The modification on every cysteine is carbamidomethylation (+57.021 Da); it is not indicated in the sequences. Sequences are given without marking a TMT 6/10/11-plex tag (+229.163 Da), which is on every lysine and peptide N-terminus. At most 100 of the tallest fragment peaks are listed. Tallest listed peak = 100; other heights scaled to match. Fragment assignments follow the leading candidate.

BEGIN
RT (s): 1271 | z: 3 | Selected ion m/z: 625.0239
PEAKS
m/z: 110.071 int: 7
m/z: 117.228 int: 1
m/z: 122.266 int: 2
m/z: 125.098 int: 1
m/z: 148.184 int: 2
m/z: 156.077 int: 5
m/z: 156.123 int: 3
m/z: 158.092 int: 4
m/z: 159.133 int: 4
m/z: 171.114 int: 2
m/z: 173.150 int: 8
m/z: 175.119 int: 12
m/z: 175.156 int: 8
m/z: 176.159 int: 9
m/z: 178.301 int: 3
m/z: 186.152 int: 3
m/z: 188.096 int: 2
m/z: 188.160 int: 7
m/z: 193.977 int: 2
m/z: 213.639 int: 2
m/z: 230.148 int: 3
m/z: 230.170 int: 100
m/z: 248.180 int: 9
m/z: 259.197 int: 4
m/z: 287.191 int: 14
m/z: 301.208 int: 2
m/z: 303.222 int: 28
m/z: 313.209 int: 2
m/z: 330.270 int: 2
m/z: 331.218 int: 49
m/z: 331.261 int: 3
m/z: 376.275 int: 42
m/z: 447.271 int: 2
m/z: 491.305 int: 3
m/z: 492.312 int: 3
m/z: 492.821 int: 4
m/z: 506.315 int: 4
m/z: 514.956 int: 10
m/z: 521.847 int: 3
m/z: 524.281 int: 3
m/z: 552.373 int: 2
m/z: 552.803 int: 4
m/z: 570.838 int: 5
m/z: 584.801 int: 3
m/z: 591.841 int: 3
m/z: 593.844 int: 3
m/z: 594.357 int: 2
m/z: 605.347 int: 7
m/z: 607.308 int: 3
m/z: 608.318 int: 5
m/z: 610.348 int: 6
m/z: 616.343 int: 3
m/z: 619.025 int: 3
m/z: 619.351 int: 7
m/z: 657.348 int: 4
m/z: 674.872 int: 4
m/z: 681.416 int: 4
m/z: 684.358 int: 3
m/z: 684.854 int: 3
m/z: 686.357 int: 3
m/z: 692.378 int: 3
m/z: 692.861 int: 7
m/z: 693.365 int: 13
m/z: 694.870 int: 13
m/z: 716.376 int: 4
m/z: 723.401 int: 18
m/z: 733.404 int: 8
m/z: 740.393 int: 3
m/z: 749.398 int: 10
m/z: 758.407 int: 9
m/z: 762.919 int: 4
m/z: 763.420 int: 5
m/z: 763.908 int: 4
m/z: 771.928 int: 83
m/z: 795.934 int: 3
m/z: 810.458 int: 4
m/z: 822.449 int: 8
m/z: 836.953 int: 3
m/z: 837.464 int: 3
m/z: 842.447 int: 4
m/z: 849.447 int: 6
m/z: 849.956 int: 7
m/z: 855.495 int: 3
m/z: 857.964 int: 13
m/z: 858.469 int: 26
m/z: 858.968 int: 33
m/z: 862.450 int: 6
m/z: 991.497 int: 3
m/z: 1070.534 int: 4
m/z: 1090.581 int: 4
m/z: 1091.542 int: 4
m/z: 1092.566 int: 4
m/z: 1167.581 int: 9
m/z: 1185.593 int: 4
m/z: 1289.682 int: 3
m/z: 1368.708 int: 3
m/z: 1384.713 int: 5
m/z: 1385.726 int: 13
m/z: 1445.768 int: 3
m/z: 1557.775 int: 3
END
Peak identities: 376.275 y1 +K, 491.305 y2 +D, 605.347 y3 +N, 733.404 y4 +Q, 862.450 y5 +E, 991.497 y6 +E, 674.872 y7(2+) +K, 723.401 y8(2+) +P, 771.928 y9(2+) +P, 514.956 y9(3+), 331.218 b1 +T, 506.315 b5(2+), 570.838 b6(2+) +E, 749.398 b9(2+) +QND, 716.376 y4-NH3, 762.919 y9-H2O(2+), 763.420 y9-NH3(2+), 740.393 b9-H2O(2+), 303.222 a1, 619.025 p-H2O(3+), 619.351 p-NH3(3+), 552.373 internal PPK, 681.416 internal PPKE, 810.458 internal PPKEE, 230.170 whole tag
Candidates:
#1 TPPKEEQNDK	99%
Monoisotopic mass: 1872.0561 Da
Precursor error: -3.3 ppm
Intensity explained: 51%
Source protein: Protein odr-4 homolog (Odr4, Q4PJX1)
Position in protein: 47-56
Measured neutral mass: 1872.050 Da
Residues whose order the peaks leave open: none

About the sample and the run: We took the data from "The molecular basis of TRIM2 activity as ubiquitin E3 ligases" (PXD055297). Organisms in this study: Homo sapiens and Mus musculus. The sample: method: TMT isobaric labelling, high pH reversed-phase fractionation, nanoLC-MS/MS DDA; fraction: fraction 10. The proteins were cleaved with trypsin. Fragmentation technique: HCD.